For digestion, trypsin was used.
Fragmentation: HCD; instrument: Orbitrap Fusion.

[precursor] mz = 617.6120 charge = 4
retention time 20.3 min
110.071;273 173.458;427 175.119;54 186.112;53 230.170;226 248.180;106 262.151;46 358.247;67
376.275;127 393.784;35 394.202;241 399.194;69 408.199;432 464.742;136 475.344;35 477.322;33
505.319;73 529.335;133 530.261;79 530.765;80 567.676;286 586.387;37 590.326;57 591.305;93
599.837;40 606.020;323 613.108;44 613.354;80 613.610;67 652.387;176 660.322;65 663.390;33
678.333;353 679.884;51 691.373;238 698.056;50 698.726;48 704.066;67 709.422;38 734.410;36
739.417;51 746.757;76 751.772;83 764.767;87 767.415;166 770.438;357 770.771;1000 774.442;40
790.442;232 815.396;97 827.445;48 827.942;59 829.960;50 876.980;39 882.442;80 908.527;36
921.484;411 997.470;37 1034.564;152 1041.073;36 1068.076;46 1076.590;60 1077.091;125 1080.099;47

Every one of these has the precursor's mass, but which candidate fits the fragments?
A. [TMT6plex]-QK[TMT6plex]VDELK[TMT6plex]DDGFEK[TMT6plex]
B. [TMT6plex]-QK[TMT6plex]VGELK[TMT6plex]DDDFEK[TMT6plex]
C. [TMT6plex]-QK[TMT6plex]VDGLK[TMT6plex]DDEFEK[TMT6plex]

Candidate B.

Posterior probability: 99%
Fragment annotation:
  376.275 y1
  505.319 y2
  652.387 y3
  767.415 y4
  882.442 y5
  997.470 y6
  734.410 y8 2+
  827.445 y10 2+
  876.980 y11 2+
  704.066 y12 3+
  358.247 b2 2+
  529.335 b8 3+
  567.676 b9 3+
  908.527 b10 2+
  606.020 b10 3+
  698.056 b12 3+
  613.108 prec-H2O 4+
  613.354 prec-NH3 4+
  230.170 whole tag
  613.610 prec-NH3 4+ M+1
  827.942 y10 2+ M+1
Looks chimeric with: [TMT6plex]-MTESHLMVTSQSLR (3+), giving y1 175.119, y5 590.326, b3 591.305, b4 678.333, y6 691.373, y7 790.442, b5 815.396, y8 921.484, y9 1034.564